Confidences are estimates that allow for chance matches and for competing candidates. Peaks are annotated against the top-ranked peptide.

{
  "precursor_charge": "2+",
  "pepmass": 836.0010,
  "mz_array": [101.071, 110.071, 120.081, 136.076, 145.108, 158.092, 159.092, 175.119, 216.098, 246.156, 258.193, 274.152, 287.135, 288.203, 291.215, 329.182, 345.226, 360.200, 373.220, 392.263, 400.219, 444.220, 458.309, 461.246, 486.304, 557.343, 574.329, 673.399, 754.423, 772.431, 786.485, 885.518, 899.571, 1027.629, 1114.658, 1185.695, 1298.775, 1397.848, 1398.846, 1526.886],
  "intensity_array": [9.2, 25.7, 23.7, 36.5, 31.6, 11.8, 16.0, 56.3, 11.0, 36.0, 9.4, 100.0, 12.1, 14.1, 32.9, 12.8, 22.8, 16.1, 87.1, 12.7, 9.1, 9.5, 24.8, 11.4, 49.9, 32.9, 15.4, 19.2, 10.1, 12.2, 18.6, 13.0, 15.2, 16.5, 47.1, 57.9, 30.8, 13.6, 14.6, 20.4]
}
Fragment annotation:
175.119 → y1
360.200 → y3
461.246 → y4
574.329 → y5
673.399 → y6
786.485 → y7
899.571 → y8
1027.629 → y9
1114.658 → y10
1185.695 → y11
1298.775 → y12
1397.848 → y13
274.152 → b1
373.220 → b2
486.304 → b3
557.343 → b4
772.431 → b6
885.518 → b7
158.092 → y1-17
444.220 → y4-17
754.423 → b6-18
246.156 → a1
345.226 → a2
458.309 → a3
216.098 → internal-SQ
287.135 → internal-ASQ
329.182 → internal-SQL
400.219 → internal-LASQ
101.071 → immonium Q
145.108 → whole tag
1398.846 → y13 iso1
Peptide matches:
1. [iTRAQ4plex]-EVLASQLLVLTGQR | secure
Modifications: an iTRAQ 4-plex tag on the N-terminus; Monoisotopic mass: 1669.9849 Da; Precursor mass error: +1.6 ppm; Matched intensity: 81%; Bonds covered: 12 of 13; Organism: Mus musculus; Measured neutral mass: 1669.987 Da

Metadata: This sample is of Mus musculus origin. The sample: material: sperm; itraq mix: Cmtm4 knockout and wild type. The protein sample was treated with trypsin for digestion. Source instrument: Q Exactive.